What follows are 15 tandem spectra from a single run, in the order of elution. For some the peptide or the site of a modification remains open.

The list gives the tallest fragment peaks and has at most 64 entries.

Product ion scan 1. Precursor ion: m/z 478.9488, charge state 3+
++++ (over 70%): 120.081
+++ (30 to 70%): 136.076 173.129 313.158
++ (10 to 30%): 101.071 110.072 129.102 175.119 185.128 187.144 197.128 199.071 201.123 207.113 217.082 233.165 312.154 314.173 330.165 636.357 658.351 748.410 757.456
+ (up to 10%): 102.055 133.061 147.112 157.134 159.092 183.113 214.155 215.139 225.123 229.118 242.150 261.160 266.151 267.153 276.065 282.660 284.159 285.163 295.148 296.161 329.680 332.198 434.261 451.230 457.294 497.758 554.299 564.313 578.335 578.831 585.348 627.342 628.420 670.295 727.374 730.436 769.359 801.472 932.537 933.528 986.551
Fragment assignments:
| m/z | ion |
|---|---|
| 101.071 | Imm-Q |
| 120.081 | Imm-F |
| 129.102 | y1-H2O+ |
| 136.076 | Imm-Y |
| 147.112 | y1+ |
| 233.165 | a2+ |
| 261.160 | b2+ |
| 457.294 | y4+ |
| 578.831 | y10-NH3++ |
| 585.348 | y5+ |
| 748.410 | y6+ |
| 932.537 | y8+ |
First choice: FLQLALYQGRPK picked at isotope +1
P(correct): 0.80

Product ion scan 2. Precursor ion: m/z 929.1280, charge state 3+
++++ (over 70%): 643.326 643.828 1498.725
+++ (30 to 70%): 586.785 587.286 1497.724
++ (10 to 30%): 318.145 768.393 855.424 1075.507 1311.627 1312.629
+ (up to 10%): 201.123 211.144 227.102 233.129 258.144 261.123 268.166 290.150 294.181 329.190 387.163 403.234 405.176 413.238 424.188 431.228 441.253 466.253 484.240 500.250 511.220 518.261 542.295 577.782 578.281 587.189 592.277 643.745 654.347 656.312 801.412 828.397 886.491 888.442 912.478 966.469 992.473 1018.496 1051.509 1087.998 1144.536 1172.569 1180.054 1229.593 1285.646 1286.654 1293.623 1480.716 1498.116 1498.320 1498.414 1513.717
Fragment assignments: no assignments
First choice: unassigned

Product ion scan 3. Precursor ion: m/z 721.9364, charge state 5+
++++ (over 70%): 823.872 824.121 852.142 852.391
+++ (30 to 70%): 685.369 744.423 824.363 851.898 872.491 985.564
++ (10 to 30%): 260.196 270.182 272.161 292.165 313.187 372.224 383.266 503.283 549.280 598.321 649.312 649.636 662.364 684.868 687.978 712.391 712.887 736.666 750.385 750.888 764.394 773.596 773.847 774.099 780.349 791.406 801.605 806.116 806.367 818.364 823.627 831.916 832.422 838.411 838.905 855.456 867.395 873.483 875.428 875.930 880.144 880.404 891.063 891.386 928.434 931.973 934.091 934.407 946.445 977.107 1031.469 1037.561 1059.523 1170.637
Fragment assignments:
| m/z | ion |
|---|---|
| 313.187 | b3+ |
| 549.280 | y5+ |
| 662.364 | y6+ |
| 736.666 | y19+++ |
| 780.349 | y20+++ |
| 791.406 | y7+ |
| 818.364 | y21+++ |
| 867.395 | y22+++ |
| 891.063 | y23+++ |
First choice: AQIAEYKEAFNMFDNDRNGTIC(+57.02)SHELGSVMR picked at isotope +2
P(correct): 0.60
Next best: AQIAEYKEAFNMFDNDRN(+0.98)GTIC(+57.02)SHELGSVMR picked at isotope +1, 0.25

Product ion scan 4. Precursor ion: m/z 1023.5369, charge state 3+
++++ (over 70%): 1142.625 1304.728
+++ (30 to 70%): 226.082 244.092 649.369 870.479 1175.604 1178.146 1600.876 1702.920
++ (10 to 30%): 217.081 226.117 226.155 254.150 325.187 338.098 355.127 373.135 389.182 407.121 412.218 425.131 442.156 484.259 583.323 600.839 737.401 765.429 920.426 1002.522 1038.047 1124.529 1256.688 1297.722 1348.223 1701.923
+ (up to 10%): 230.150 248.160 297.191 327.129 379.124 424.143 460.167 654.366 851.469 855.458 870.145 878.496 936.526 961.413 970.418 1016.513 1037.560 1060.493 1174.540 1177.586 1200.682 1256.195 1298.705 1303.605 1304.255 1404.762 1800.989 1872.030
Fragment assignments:
| m/z | ion |
|---|---|
| 217.081 | ES internal |
| 226.082 | b2-H2O+ |
| 226.155 | KP internal |
| 230.150 | y2-H2O+ |
| 244.092 | b2+ |
| 248.160 | y2+ |
| 254.150 | PGV internal |
| 297.191 | KPA internal |
| 325.187 | PGVA internal |
| 355.127 | b3-H2O+ |
| 373.135 | b3+ |
| 442.156 | b4-H2O+ |
| 460.167 | b4+ |
| 484.259 | PLAMA internal |
| 583.323 | PLAMAV internal |
| 851.469 | y16++ |
| 878.496 | y8+ |
| 936.526 | y18++ |
| 1037.560 | y20++ |
| 1142.625 | y22++ |
| 1175.604 | y11+ |
| 1178.146 | y23++ |
| 1256.195 | y25++ |
| 1256.688 | y25++ M+1 |
| 1304.728 | y26++ |
| 1348.223 | y27++ |
| 1404.762 | y13+ |
| 1600.876 | y15+ |
| 1701.923 | y16+ |
| 1702.920 | y16+ M+1 |
| 1800.989 | y17+ |
| 1872.030 | y18+ |
First choice: ENESPGVAPLAMAVTPVTKPAEVITSTETK picked at isotope +1
P(correct): 0.99

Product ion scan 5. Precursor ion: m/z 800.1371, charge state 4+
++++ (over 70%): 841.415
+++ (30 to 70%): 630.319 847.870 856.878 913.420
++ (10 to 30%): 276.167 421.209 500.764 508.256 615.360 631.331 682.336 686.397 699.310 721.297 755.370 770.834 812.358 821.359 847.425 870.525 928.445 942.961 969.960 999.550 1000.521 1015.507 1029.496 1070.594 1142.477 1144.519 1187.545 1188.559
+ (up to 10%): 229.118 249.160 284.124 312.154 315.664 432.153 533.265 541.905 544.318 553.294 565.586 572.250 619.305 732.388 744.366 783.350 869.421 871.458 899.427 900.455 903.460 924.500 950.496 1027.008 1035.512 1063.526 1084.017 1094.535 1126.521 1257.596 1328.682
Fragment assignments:
| m/z | ion |
|---|---|
| 229.118 | LD internal |
| 315.664 | y6++ |
| 421.209 | y8++ |
| 533.265 | y5+ |
| 630.319 | y6+ |
| 721.297 | b13++ |
| 744.366 | y7+ |
| 770.834 | b14++ |
| 812.358 | b15-H2O++ |
| 821.359 | b15++ |
| 841.415 | y8+ |
| 847.870 | b16-H2O++ |
| 856.878 | b16++ |
| 913.420 | b17++ |
| 928.445 | y9+ |
| 969.960 | b18++ |
| 1029.496 | y10+ |
| 1084.017 | b20++ |
| 1126.521 | y11-H2O+ |
| 1142.477 | b10+ |
| 1144.519 | y11+ |
| 1257.596 | y12+ |
First choice: FDDGDRIAHDPSDVTAIILDTSPNPGSVDR picked at isotope +2
P(correct): 0.90

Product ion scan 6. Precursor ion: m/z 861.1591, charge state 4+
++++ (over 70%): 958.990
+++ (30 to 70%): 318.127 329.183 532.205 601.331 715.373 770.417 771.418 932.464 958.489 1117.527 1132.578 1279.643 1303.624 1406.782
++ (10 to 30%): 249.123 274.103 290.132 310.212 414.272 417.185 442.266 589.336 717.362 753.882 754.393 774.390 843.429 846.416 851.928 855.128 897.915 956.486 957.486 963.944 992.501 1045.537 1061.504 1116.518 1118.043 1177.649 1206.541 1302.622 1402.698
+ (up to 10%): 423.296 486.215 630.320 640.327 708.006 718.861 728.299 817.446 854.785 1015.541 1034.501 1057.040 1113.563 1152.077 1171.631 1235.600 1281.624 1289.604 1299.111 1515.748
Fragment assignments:
| m/z | ion |
|---|---|
| 601.331 | y5+ |
| 708.006 | b20+++ |
| 715.373 | y6+ |
| 846.416 | y7+ |
| 897.915 | b17++ |
| 1034.501 | y9+ |
| 1061.504 | b20++ |
| 1118.043 | b21++ |
| 1206.541 | y11+ |
| 1515.748 | y14+ |
First choice: LPAAMSTLHDMSPGTHFMPVIGDTSMNPTEVR picked at isotope +1
P(correct): 0.90

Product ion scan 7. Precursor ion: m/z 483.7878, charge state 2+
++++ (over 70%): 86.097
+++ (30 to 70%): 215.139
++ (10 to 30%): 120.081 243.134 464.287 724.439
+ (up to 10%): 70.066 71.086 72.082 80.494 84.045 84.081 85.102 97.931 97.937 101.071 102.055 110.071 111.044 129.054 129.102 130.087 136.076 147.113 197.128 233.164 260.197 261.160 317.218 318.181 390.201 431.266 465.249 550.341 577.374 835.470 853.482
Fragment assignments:
| m/z | ion |
|---|---|
| 84.045 | Imm-E-H2O |
| 84.081 | Imm-K-NH3 |
| 86.097 | Imm-L/I |
| 102.055 | Imm-E |
| 120.081 | Imm-F |
| 129.102 | y1-H2O+ |
| 130.087 | y1-NH3+ |
| 147.113 | y1+ |
| 215.139 | a2+ |
| 233.164 | FL-CO internal |
| 243.134 | b2+ |
| 260.197 | y2+ |
| 261.160 | FL internal |
| 317.218 | y3+ |
| 318.181 | LFG internal |
| 390.201 | b3+ |
| 431.266 | LFGI internal |
| 464.287 | y4+ |
| 465.249 | FLFG internal |
| 577.374 | y5+ |
| 724.439 | y6+ |
| 835.470 | y7-H2O+ |
| 853.482 | y7+ |
First choice: LEFLFGIK
P(correct): 0.99

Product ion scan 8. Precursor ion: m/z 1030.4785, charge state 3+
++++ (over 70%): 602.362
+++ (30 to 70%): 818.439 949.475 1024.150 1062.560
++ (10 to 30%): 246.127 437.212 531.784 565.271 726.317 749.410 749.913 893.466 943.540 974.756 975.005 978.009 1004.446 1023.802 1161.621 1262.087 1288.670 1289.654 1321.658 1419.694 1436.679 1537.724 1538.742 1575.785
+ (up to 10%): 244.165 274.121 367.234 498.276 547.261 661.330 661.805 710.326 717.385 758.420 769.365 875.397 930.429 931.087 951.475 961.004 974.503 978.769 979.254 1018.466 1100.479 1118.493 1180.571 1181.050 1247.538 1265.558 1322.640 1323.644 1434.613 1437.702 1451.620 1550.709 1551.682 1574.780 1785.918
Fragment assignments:
| m/z | ion |
|---|---|
| 437.212 | b4+ |
| 531.784 | y9++ |
| 547.261 | b5-H2O+ |
| 565.271 | b5+ |
| 602.362 | y5+ |
| 661.330 | y11++ |
| 661.805 | b11++ |
| 710.326 | b6-H2O+ |
| 717.385 | y6+ |
| 726.317 | b12++ |
| 769.365 | y13++ |
| 818.439 | y7+ |
| 875.397 | b7+ |
| 949.475 | y8+ |
| 1004.446 | b8+ |
| 1023.802 | p-H2O+++ |
| 1024.150 | p-NH3+++ |
| 1062.560 | y9+ |
| 1100.479 | b9-H2O+ |
| 1118.493 | b9+ |
| 1161.621 | y10+ |
| 1180.571 | y20++ |
| 1247.538 | b10-H2O+ |
| 1262.087 | y21++ |
| 1265.558 | b10+ |
| 1321.658 | y11+ |
| 1434.613 | b12-NH3+ |
| 1436.679 | y12+ |
| 1451.620 | b12+ |
| 1537.724 | y13+ |
| 1550.709 | b13+ |
First choice: EGLHQYFENFGEVTDC(+57.02)VLMTDPTTKR picked at isotope +2
P(correct): 0.99

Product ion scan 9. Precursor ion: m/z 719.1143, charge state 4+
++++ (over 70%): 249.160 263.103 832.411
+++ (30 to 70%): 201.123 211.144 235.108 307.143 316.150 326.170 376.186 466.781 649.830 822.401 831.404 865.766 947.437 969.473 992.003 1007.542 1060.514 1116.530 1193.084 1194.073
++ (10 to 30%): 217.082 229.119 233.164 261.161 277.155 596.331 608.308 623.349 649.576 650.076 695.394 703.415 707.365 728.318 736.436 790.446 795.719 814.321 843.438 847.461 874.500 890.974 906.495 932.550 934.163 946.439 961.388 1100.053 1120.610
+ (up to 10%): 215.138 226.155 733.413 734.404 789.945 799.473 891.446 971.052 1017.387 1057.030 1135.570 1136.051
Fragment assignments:
| m/z | ion |
|---|---|
| 249.160 | a2+ |
| 277.155 | b2+ |
| 307.143 | y2+ |
| 316.150 | SDL internal |
| 326.170 | PID internal |
| 649.576 | y23++++ |
| 649.830 | y23++++ M+1 |
| 650.076 | y23++++ M+2 |
| 703.415 | y6+ |
| 733.413 | y12++ |
| 789.945 | y13++ |
| 790.446 | y13++ M+1 |
| 795.719 | y21+++ |
| 847.461 | y14++ |
| 865.766 | y23+++ |
| 890.974 | y15++ |
| 992.003 | y17++ |
| 1100.053 | y19++ |
| 1135.570 | y20++ |
| 1193.084 | y21++ |
First choice: YLPIDASEDSSDLYEKVKDGILLC(+57.02)K picked at isotope +2
P(correct): 0.90

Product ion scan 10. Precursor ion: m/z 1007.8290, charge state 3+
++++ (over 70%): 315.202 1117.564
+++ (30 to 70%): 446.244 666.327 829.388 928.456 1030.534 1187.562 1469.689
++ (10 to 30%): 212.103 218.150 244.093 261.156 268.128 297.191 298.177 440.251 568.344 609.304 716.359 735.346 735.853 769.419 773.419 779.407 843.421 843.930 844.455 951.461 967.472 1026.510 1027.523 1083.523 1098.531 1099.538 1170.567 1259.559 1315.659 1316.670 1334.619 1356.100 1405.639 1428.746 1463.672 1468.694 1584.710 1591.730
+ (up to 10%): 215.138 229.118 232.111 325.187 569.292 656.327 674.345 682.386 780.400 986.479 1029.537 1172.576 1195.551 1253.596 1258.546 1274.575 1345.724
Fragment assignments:
| m/z | ion |
|---|---|
| 215.138 | TL internal |
| 218.150 | y2+ |
| 297.191 | y3-H2O+ |
| 298.177 | y3-NH3+ |
| 315.202 | y3+ |
| 440.251 | PTLQ internal |
| 446.244 | y4+ |
| 569.292 | PTLQE internal |
| 609.304 | y5+ |
| 666.327 | y6+ |
| 674.345 | b6+ |
| 716.359 | PTLQEF internal |
| 773.419 | b7+ |
| 829.388 | y7+ |
| 843.421 | b15++ |
| 844.455 | b8+ |
| 928.456 | y8+ |
| 986.479 | y17-H2O++ |
| 1027.523 | y9+ |
| 1030.534 | b9+ |
| 1099.538 | b10-H2O+ |
| 1117.564 | b10+ |
| 1187.562 | y10+ |
| 1315.659 | b12+ |
| 1316.670 | b12+ M+1 |
| 1334.619 | y11+ |
| 1428.746 | b13+ |
| 1463.672 | y12+ |
| 1591.730 | y13+ |
First choice: KGPIYDVAWSPTLQEFC(+57.02)VVYGYMPAK picked at isotope +2
P(correct): 0.99

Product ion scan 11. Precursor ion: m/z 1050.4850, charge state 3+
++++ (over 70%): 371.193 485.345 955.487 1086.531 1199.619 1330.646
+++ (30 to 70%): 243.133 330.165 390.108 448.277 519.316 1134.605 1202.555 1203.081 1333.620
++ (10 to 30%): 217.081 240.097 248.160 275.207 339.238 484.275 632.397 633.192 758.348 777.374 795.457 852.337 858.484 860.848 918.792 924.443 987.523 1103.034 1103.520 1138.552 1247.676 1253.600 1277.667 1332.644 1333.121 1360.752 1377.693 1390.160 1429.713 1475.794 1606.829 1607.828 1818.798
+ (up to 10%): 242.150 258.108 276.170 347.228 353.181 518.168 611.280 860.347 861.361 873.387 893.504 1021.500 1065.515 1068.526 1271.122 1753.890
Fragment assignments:
| m/z | ion |
|---|---|
| 217.081 | b2+ |
| 248.160 | y2+ |
| 276.170 | FK internal |
| 330.165 | b3+ |
| 347.228 | y3+ |
| 390.108 | C(+57.02)ND internal |
| 448.277 | y4+ |
| 518.168 | DQC(+57.02)N internal |
| 519.316 | y5+ |
| 632.397 | y6+ |
| 777.374 | b7+ |
| 795.457 | y7+ |
| 860.347 | b14++ |
| 860.848 | b14++ M+1 |
| 924.443 | b8+ |
| 955.487 | y8+ |
| 1068.526 | y9-H2O+ |
| 1086.531 | y9+ |
| 1199.619 | y10+ |
| 1202.555 | b10+ |
| 1330.646 | y11+ |
| 1429.713 | y12+ |
| 1818.798 | b15+ |
First choice: TDIFKGDFYDQC(+57.02)NDVMLMC(+57.02)YLATVTK picked at isotope +1
P(correct): 0.85

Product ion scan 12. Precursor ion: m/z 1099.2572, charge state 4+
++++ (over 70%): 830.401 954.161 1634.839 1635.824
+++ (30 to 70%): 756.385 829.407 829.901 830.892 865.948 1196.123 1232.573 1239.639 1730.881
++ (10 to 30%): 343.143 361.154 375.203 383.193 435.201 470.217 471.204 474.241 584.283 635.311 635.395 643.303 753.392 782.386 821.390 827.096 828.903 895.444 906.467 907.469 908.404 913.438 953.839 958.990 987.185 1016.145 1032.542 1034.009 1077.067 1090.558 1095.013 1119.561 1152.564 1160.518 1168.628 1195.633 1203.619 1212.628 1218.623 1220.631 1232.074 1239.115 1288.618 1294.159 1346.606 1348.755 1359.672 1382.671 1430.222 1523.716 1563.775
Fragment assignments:
| m/z | ion |
|---|---|
| 343.143 | SLC(+57.02)-H2O internal |
| 361.154 | SLC(+57.02) internal |
| 435.201 | y3+ |
| 471.204 | b4+ |
| 584.283 | b5+ |
| 635.311 | y5+ |
| 782.386 | y6+ |
| 865.948 | y15++ |
| 908.404 | b15++ |
| 958.990 | y16++ |
| 1032.542 | y8+ |
| 1119.561 | y9+ |
| 1160.518 | b10+ |
| 1218.623 | y10+ |
| 1232.074 | y20++ |
| 1232.573 | y20++ M+1 |
| 1288.618 | y21++ |
| 1346.606 | b11+ |
| 1730.881 | y15+ |
First choice: MPQNLSDMKDWPGEWIC(+57.02)EEQWPSTNIVSHLFSLC(+57.02)QK picked at isotope +3
P(correct): 0.85

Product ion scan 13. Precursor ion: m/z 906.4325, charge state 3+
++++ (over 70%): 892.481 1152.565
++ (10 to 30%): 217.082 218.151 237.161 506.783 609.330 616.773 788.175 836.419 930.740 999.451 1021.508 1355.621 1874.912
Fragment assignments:
| m/z | ion |
|---|---|
| 217.082 | b2+ |
| 218.151 | y2+ |
| 609.330 | y5+ |
| 892.481 | y8+ |
| 999.451 | y17-NH3++ |
| 1021.508 | y9+ |
| 1152.565 | y10+ |
First choice: SELSGNLEEC(+57.02)LLAM(+15.99)MEPSVLYDAK picked at isotope +2
P(correct): 0.85

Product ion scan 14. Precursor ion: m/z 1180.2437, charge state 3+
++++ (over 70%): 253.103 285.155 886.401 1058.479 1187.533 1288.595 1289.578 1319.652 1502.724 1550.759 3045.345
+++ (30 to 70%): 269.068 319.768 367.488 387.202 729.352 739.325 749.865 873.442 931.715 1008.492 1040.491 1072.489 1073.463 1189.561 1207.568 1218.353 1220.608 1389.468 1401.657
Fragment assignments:
| m/z | ion |
|---|---|
| 729.352 | b6+ |
| 739.325 | y6+ |
| 886.401 | y7+ |
| 1040.491 | y9-H2O+ |
| 1058.479 | y9+ |
| 1187.533 | y10+ |
| 1207.568 | y23-H2O++ |
| 1220.608 | b10+ |
| 1288.595 | y11+ |
| 1289.578 | y24-NH3++ |
| 1319.652 | b11+ |
| 1401.657 | y12+ |
| 1502.724 | y13+ |
| 1550.759 | b14+ |
First choice: DLTVHYTIYNVGSSPAFAVTLTETAFDENSFK picked at isotope +1
P(correct): 0.90

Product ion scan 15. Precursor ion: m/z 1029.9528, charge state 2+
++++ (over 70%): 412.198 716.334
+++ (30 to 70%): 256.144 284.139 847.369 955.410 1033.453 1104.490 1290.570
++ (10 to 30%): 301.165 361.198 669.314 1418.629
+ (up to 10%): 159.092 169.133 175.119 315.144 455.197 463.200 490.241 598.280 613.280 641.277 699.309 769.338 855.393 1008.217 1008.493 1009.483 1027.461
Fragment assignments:
| m/z | ion |
|---|---|
| 159.092 | Imm-W |
| 175.119 | y1+ |
| 256.144 | PW-CO internal |
| 284.139 | PW internal |
| 315.144 | WQ internal |
| 361.198 | y2+ |
| 412.198 | PWQ internal |
| 455.197 | b4+ |
| 490.241 | y3+ |
| 598.280 | PWQW internal |
| 613.280 | a5+ |
| 641.277 | b5+ |
| 669.314 | PWQWA internal |
| 699.309 | y5-NH3+ |
| 716.334 | y5+ |
| 769.338 | b6+ |
| 847.369 | y6+ |
| 855.393 | PWQWAW internal |
| 955.410 | b7+ |
| 1033.453 | y7+ |
| 1104.490 | y8+ |
| 1290.570 | y9+ |
| 1418.629 | y10+ |
First choice: C(+39.99)TLPWQWAWMPEEWR
P(correct): 0.70

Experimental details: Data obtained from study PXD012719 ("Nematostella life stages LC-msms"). Derived from Nematostella vectensis. Digestion protease: trypsin. Spectra from Q Exactive, fragmentation method HCD.